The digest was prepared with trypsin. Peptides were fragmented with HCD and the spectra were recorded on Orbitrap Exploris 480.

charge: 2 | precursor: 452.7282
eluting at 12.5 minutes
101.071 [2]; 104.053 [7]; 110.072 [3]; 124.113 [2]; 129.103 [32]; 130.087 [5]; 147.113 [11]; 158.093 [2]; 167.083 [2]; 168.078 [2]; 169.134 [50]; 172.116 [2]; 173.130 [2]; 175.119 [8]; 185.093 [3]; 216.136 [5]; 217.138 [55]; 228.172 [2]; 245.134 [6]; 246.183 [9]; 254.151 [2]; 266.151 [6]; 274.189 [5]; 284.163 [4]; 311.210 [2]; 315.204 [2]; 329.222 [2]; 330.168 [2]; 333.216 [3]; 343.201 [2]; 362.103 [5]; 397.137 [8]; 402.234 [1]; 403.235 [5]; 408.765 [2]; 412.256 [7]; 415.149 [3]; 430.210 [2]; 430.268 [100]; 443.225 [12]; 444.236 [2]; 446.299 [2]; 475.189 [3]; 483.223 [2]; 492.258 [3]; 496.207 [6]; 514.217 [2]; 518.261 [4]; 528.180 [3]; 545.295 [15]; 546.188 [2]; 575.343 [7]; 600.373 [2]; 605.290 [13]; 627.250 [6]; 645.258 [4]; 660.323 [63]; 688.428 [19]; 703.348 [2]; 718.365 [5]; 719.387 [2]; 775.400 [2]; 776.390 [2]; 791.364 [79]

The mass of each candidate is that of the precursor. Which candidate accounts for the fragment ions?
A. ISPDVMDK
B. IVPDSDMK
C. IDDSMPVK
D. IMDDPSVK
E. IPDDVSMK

D, peptide IMDDPSVK. Per candidate, the matched b and y ions number 3 for A, 2 for B, 3 for C, 9 for D and 2 for E.

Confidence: 99%
Ions assigned: 104.05 (immonium M) | 129.10 (y1-H2O) | 130.09 (y1-NH3) | 147.11 (y1) | 167.08 (int(PS-H2O)) | 185.09 (int(PS)) | 217.14 (a2) | 228.17 (y2-H2O) | 245.13 (b2) | 246.18 (y2) | 266.15 (int(PSV-H2O)) | 284.16 (int(PSV)) | 315.20 (y3-H2O) | 333.22 (y3) | 362.10 (int(MDD)) | 412.26 (y4-H2O) | 415.15 (int(DDPS)) | 430.27 (y4) | 475.19 (b4) | 545.30 (y5) | 660.32 (y6) | 791.36 (y7)
Probably co-isolated: SKIESLVK/2 at m/z 452.28, with 216.14 (b2) | 329.22 (b3) | 446.30 (y4) | 575.34 (y5) | 688.43 (y6)